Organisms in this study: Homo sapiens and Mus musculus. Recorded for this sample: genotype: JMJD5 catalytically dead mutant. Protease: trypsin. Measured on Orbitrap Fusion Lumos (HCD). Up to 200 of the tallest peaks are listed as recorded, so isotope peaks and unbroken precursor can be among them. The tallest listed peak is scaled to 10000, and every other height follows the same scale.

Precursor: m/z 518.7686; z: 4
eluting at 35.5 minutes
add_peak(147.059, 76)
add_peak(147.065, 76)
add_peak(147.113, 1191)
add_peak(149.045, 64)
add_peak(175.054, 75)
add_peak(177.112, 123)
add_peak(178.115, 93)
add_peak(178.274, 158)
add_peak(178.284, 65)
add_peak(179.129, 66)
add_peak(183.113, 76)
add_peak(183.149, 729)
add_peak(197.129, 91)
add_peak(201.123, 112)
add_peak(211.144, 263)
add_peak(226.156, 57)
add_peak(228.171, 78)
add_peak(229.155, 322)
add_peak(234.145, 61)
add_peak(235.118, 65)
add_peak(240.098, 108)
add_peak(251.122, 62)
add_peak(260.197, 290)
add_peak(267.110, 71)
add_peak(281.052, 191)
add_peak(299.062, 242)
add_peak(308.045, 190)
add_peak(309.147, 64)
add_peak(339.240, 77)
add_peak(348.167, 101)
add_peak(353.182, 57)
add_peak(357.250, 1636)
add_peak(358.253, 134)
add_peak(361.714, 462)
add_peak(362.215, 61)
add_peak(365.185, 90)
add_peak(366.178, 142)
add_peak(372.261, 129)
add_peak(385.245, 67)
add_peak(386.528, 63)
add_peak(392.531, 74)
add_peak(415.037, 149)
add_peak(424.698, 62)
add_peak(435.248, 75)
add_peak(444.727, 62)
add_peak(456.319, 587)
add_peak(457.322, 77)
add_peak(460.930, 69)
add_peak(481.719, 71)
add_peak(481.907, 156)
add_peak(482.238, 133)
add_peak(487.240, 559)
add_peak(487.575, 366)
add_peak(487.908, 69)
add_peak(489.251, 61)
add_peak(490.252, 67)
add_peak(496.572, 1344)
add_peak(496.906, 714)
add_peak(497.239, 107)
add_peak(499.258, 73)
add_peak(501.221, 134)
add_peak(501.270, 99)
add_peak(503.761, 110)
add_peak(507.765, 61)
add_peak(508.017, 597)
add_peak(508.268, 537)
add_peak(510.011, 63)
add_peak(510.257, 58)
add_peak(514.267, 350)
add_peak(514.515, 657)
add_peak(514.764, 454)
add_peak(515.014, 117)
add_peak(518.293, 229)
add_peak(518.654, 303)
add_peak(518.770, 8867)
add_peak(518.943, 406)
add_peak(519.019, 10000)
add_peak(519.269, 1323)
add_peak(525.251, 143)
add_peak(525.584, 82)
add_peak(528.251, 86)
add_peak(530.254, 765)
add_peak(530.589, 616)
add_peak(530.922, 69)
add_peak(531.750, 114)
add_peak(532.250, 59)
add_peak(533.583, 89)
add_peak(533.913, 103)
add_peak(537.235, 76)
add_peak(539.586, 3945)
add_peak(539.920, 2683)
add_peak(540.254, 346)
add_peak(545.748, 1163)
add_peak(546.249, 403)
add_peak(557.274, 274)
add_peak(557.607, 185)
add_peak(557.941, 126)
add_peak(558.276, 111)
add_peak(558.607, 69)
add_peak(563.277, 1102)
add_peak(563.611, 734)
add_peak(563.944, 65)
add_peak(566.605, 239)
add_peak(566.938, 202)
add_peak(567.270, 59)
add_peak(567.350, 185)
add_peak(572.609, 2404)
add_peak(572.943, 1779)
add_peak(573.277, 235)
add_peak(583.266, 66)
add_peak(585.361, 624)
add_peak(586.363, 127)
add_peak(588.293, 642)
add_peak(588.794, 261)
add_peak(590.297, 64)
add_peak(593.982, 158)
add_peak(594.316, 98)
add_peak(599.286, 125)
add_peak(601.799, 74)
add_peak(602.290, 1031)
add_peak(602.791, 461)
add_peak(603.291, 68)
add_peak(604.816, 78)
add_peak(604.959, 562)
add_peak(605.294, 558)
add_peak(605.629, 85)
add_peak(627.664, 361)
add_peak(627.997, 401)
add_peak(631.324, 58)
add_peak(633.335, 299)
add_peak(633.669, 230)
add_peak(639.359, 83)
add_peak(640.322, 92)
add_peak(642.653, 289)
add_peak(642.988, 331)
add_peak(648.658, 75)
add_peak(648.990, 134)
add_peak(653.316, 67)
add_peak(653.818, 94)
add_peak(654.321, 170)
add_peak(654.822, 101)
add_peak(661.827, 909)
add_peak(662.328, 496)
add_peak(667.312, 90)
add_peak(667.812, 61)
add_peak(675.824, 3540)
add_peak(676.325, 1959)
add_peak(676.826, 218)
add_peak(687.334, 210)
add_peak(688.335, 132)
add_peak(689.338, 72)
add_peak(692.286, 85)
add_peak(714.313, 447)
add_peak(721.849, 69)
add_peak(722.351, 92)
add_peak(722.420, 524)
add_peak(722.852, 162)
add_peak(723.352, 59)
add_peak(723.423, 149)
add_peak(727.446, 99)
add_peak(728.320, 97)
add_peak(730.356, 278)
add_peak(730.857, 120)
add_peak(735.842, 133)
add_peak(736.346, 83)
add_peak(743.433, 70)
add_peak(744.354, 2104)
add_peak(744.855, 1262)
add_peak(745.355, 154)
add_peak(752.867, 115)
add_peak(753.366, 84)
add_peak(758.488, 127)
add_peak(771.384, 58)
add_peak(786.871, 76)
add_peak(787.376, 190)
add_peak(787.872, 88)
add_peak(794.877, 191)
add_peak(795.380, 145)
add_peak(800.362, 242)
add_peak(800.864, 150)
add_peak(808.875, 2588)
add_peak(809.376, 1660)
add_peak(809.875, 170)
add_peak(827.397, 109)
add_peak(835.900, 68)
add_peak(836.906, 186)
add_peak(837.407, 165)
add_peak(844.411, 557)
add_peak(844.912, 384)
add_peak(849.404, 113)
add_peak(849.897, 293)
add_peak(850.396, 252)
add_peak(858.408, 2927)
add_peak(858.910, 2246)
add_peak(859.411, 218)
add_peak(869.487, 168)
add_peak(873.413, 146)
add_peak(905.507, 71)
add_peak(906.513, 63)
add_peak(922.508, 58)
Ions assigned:
a1	147.059
y1	147.113
b1	175.054
y3++	179.129
PL-CO internal	183.149
VP internal	197.129
PL internal	211.144
y2	260.197
HE internal	267.110
y3-H2O	339.240
HEV-H2O internal	348.167
y3	357.250
y3 isotope	358.253
y6++	361.714
y6++ isotope	362.215
HEV internal	366.178
b6++	424.698
y7++	435.248
y4	456.319
y4 isotope	457.322
y11+++	460.930
b7++	481.719
b11+++	496.572
b11+++ isotope	496.906
b11+++ 2nd isotope	497.239
parent-H2O++++	514.267
parent-NH3++++	514.515
parent-NH3++++ isotope	514.764
parent-NH3++++ 2nd isotope	515.014
parent++++	518.770
parent++++ isotope	519.019
parent++++ 2nd isotope	519.269
ERNQ internal	528.251
b8-NH3++	537.235
b12+++	539.586
b12+++ isotope	539.920
b12+++ 2nd isotope	540.254
b8++	545.748
b8++ isotope	546.249
y5-H2O	567.350
b13+++	572.609
b13+++ isotope	572.943
b13+++ 2nd isotope	573.277
y5	585.361
y5 isotope	586.363
b9++	602.290
b9++ isotope	602.791
b9++ 2nd isotope	603.291
b14+++	604.959
b14+++ isotope	605.294
b14+++ 2nd isotope	605.629
y15+++	633.335
y15+++ isotope	633.669
b15+++	642.653
b15+++ isotope	642.988
b10-NH3++	667.312
b10-NH3++ isotope	667.812
b10++	675.824
b10++ isotope	676.325
b10++ 2nd isotope	676.826
b5	692.286
y6	722.420
y6 isotope	723.423
b11-NH3++	735.842
b11-NH3++ isotope	736.346
b11++	744.354
b11++ isotope	744.855
b11++ 2nd isotope	745.355
b12-NH3++	800.362
b12-NH3++ isotope	800.864
b12++	808.875
b12++ isotope	809.376
b12++ 2nd isotope	809.875
b13-H2O++	849.404
b13-NH3++	849.897
b13-NH3++ isotope	850.396
b13++	858.408
b13++ isotope	858.910
b13++ 2nd isotope	859.411
y7	869.487
Likeliest peptide: (carb)-MTMRERNQIFHEVPLK
Confidence: fair, 75%
Other candidates: nothing close
Precursor neutral mass: 2071.045 Da